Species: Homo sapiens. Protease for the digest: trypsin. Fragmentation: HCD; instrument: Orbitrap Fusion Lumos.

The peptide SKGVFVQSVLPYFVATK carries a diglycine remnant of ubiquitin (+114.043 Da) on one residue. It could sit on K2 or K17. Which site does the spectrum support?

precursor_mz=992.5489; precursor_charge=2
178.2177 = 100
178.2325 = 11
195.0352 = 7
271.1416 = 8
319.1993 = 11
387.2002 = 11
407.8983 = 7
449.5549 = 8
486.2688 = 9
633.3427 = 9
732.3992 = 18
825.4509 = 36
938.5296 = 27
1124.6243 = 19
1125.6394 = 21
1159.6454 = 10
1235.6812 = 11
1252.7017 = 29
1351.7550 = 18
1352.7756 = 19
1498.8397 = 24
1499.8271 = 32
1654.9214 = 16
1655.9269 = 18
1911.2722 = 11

The site is K2, that is, SK(+114.04)GVFVQSVLPYFVATK. Take y_7 at 825.4509, y_8 at 938.5296 and y_11 at 1252.7017: this evidence fits K2 and not K17.

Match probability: 99%
Fragment matches: 319.1993: y_3, 825.4509: y_7, 938.5296: y_8, 1124.6243: y_10, 1252.7017: y_11, 1351.7550: y_12, 1498.8397: y_13, 1654.9214: y_15, 387.2002: b_3, 486.2688: b_4, 633.3427: b_5, 732.3992: b_6, 1159.6454: b_10, 1235.6812: y_11-NH3, 1655.9269: y_15 13C